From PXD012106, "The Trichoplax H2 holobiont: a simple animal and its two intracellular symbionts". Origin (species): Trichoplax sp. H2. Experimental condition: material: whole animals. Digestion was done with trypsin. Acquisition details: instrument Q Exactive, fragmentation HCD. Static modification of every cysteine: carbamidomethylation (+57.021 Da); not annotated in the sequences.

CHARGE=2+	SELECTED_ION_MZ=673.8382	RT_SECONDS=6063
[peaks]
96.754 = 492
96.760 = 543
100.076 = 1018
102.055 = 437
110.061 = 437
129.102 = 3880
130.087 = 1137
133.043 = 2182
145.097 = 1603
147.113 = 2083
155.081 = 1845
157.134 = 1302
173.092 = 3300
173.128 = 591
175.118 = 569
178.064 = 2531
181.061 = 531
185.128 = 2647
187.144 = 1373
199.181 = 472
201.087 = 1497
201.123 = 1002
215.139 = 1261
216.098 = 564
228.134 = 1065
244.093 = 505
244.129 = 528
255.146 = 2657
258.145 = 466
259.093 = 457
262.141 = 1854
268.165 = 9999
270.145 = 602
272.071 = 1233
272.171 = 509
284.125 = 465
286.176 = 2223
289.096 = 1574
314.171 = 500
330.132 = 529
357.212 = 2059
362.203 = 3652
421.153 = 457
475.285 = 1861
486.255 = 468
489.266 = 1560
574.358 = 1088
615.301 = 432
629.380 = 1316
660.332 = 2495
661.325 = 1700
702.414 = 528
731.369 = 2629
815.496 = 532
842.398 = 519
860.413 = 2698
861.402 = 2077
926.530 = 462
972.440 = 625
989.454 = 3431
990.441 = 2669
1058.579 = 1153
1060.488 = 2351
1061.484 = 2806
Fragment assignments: 147.113 (y1 +K), 362.203 (y3 +SQ), 475.285 (y4 +I), 574.358 (y5 +V), 702.414 (y6 +Q), 815.496 (y7 +L), 1058.579 (y9 +DQ), 289.096 (b2 +CQ), 129.102 (y1-H2O), 130.087 (y1-NH3), 258.145 (y2-NH3), 926.530 (y8-NH3), 272.071 (b2-NH3), 133.043 (a1)
Rank 1: CQDQLQVISQK, firm
Mods: only the fixed ones
Theoretical neutral mass: 1345.6660 Da
Error: -3.1 ppm
Explained intensity: 22%
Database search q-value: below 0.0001
Observed mass: 1345.662 Da
Order not fixed by the main ion series: C1-Q2, D3-Q4, S9-Q10